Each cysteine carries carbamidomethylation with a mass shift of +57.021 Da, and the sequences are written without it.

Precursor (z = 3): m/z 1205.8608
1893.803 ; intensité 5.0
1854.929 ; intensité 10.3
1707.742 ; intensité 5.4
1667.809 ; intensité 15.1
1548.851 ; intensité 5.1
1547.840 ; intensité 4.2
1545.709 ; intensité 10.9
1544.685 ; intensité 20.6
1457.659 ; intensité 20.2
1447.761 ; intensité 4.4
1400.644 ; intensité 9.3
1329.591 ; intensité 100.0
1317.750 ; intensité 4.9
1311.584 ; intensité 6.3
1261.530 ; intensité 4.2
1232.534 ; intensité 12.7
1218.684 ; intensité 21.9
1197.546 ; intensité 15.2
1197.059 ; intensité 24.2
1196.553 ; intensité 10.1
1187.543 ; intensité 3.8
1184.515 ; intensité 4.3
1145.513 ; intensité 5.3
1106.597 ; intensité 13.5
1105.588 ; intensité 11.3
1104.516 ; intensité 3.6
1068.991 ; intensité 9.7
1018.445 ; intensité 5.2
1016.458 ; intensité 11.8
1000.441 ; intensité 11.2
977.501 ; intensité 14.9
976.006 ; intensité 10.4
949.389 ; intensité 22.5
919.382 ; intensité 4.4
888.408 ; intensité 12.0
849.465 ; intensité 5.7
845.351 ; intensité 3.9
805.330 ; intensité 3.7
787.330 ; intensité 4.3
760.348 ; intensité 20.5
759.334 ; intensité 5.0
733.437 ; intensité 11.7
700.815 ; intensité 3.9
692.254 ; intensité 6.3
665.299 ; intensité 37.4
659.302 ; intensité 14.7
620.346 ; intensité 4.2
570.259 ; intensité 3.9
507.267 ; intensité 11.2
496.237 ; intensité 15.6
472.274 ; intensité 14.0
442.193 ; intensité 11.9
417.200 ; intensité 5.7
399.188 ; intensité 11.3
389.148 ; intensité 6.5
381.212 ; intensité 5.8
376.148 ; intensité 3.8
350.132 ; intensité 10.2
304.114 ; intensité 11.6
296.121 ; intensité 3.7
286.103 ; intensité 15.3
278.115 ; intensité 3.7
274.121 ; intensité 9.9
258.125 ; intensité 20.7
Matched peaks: 381.212 = y3, 496.237 = y4, 659.302 = y5, 760.348 = y6, 888.408 = y7, 1016.458 = y8, 1145.513 = y9, 1232.534 = y10, 1329.591 = y11, 665.299 = y11^2, 1400.644 = y12, 700.815 = y12^2, 1457.659 = y13, 1544.685 = y14, 1707.742 = y15, 1893.803 = y17, 304.114 = b3, 417.200 = b4, 692.254 = b6, 805.330 = b7, 919.382 = b9, 1018.445 = b10, 1261.530 = b12, 1311.584 = y11-18, 286.103 = b3-18, 399.188 = b4-18, 787.330 = b7-18, 1000.441 = b10-18, 278.115 = int(NY), 350.132 = int(YGE), 389.148 = int(ICD), 442.193 = int(PSEQ)
ID: SDTICDLGGVNELANYGEYSGAPSEQQTYDYAK
Estimated confidence: very strong, 99%
Modified residues: only the fixed ones | Molecular formula: C154H227N39O60S | Monoisotopic mass: 3614.5631 Da | Precursor mass error: -0.7 ppm | Taxon: Homo sapiens | Stretches of unproven order: S1-T3, C5-D6, N11-E12, L13-Y16, G17-E18, Y31-K33
Apparently also in the isolation window: CLNDDDETEVLKEDIIQGFR/2 at m/z 1205.06, with 274.121 = b2, 507.267 = y4, 620.346 = y5, 733.437 = y6, 977.501 = y8, 1218.684 = y10, 1317.750 = y11, 1547.840 = y13

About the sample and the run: The biological source of the sample is Homo sapiens. Experimental condition: clinical group: rheumatoid arthritis; material: CD8+ T cells; treatment: tocilizumab; time: 4 months; method: LC-MS/MS Q Exactive. The method of fragmentation was HCD.